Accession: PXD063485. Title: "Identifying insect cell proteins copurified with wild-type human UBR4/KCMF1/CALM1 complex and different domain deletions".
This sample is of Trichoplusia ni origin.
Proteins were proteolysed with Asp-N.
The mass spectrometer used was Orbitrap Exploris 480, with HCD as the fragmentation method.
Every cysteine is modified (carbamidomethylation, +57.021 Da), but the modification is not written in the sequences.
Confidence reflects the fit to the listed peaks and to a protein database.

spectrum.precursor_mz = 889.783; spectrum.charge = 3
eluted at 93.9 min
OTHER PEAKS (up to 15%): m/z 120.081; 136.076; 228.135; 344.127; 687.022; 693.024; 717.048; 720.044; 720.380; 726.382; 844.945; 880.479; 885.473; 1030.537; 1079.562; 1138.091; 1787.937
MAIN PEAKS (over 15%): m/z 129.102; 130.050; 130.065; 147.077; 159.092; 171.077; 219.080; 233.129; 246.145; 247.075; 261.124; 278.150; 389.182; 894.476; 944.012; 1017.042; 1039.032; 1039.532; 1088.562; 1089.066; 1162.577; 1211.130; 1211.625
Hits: {"DMPYQPFSKGDRLGKISDWTVVQ": 0.60}
Assignments: 120.081 [immonium F] | 130.050 [y1-NH3] | 136.076 [immonium Y] | 147.077 [y1] | 159.092 [immonium W] | 219.080 [a2] | 228.135 [y2-H2O] | 246.145 [y2] | 247.075 [b2] | 344.127 [b3] | 389.182 [int. PYQ] | 1017.042 [y18^2] | 1211.130 [y21^2] | 1211.625 [y21^2 13C]